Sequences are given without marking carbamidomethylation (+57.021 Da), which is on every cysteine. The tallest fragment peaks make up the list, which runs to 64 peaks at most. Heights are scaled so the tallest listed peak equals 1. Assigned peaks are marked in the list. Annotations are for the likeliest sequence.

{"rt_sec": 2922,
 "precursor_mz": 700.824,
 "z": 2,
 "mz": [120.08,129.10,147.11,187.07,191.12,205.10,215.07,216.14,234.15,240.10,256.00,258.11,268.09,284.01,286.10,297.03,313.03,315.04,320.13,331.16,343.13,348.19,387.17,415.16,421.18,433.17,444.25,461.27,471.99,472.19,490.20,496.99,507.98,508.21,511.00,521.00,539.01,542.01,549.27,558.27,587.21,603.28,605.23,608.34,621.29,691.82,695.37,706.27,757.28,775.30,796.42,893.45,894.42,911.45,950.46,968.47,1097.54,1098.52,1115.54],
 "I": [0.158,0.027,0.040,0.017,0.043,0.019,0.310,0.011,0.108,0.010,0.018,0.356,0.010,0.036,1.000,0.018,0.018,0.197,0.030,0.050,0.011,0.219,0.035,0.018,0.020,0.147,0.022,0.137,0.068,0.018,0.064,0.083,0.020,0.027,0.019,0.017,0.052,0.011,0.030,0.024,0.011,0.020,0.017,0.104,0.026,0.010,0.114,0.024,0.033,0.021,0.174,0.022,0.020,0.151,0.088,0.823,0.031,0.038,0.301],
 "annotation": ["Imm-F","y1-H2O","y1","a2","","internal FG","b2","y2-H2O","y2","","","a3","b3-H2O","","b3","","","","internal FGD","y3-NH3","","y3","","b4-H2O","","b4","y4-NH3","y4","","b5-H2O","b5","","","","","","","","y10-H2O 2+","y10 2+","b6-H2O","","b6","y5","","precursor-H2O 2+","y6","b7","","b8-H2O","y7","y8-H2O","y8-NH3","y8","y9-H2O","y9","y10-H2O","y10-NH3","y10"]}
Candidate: [+42.0106]-GDAFGDTSFLNSK
How sure: almost certain, 99%
Elemental formula: C61H89N15O23
Monoisotopic mass: 1399.6256 Da
Matched intensity: 86%
Backbone bonds with an ion: 11 of 12
Source protein: Cdc42 effector protein 4 (CDC42EP4, Q9H3Q1)
Observed mass: 1399.633 Da
Stretches of unproven order: G1-D2

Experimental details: This one is from Homo sapiens. MS2 fragmentation method: HCD.